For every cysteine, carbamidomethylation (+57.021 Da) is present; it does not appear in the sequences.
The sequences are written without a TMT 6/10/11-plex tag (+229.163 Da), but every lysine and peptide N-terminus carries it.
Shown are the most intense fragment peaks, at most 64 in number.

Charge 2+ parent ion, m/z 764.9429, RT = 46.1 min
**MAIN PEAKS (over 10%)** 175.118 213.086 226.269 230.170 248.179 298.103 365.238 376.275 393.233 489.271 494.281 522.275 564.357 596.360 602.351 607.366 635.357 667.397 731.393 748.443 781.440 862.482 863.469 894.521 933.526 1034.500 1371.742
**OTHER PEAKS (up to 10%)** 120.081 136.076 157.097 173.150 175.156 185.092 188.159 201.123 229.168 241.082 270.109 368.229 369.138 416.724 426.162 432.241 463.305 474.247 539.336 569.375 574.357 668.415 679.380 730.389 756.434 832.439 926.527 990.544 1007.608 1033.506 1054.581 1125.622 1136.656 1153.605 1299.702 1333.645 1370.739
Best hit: YELLNAGYK
Chance of being right: 0.99
PTMs: only the fixed ones
Molecular formula: C66[13C]8H115N13[15N]2O19
Calculated mass: 1527.8703 Da
Explained intensity: 50%
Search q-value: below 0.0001
Source protein: DNA-directed RNA polymerase III subunit RPC1 (POLR3A, O14802)
Protein's organism: Homo sapiens
Observed mass: 1527.871 Da
Order taken from the database: none
Fragment assignments: 136.076 = immonium Y, 230.170 = whole tag, 365.238 = a1, 376.275 = y1, 393.233 = b1, 494.281 = a2, 522.275 = b2, 539.336 = y2, 596.360 = y3, 607.366 = a3, 635.357 = b3, 667.397 = y4, 748.443 = b4, 756.434 = parent-NH3 2+, 781.440 = y5, 862.482 = b5, 894.521 = y6, 933.526 = b6, 990.544 = b7, 1007.608 = y7, 1136.656 = y8, 1153.605 = b8

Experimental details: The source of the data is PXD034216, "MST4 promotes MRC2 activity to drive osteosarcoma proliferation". Sample: Homo sapiens. The peptides result from digestion with trypsin. Mass spectrometer: Orbitrap Fusion. Fragmentation method: HCD.